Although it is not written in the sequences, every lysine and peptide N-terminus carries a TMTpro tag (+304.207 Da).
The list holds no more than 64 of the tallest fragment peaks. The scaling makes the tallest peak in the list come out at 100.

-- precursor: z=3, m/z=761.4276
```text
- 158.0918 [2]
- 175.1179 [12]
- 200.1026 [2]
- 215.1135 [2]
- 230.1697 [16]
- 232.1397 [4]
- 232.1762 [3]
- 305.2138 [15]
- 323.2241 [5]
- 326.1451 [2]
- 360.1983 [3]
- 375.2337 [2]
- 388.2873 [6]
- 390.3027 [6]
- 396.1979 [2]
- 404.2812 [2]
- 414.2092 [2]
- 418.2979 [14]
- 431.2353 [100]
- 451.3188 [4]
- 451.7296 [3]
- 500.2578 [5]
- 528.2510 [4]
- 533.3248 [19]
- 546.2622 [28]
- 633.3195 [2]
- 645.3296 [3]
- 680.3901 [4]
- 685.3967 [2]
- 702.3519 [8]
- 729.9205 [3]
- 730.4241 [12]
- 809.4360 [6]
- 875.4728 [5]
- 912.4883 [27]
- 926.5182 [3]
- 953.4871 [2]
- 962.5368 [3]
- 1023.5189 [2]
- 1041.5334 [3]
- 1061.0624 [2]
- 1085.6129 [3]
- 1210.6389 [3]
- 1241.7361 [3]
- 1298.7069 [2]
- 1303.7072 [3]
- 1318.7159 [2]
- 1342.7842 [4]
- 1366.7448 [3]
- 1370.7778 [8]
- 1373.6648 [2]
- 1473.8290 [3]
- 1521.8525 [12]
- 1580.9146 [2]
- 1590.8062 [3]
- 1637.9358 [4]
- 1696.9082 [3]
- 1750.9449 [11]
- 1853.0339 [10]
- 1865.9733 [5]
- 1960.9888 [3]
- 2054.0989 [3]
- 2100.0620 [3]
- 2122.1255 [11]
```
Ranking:
#1 IDFEKEPLGVN[+0.9840]AQGR: 0.99
Mods: deamidation on N11; Elemental formula: C89[13C]14H166N22[15N]4O31; Precursor mass error: +2.0 ppm; Protein's organism: Mus musculus; Residues whose order the peaks leave open: P7-L8
Annotation:
175.1179: y_1
232.1397: y_2
360.1983: y_3
431.2353: y_4
546.2622: y_5
645.3296: y_6
702.3519: y_7
912.4883: y_9
1041.5334: y_10
1473.8290: y_11
875.4728: y_13 2+
418.2979: b_1
533.3248: b_2
680.3901: b_3
809.4360: b_4
1241.7361: b_5
1370.7778: b_6
1580.9146: b_8
1637.9358: b_9
926.5182: b_11 2+
158.0918: y_1-NH3
215.1135: y_2-NH3
414.2092: y_4-NH3
1023.5189: y_10-H2O
390.3027: a_1
1342.7842: a_6
200.1026: int(AQ)
305.2138: intact tag

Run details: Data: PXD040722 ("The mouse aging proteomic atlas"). The sample is from Mus musculus. Sample conditions: strain: C57BL/6J; genotype: wild type; mixed in run: ages 6, 15, 24 and 30 months. Proteins were subjected to digestion with trypsin. The peptides were measured on Orbitrap Fusion Lumos.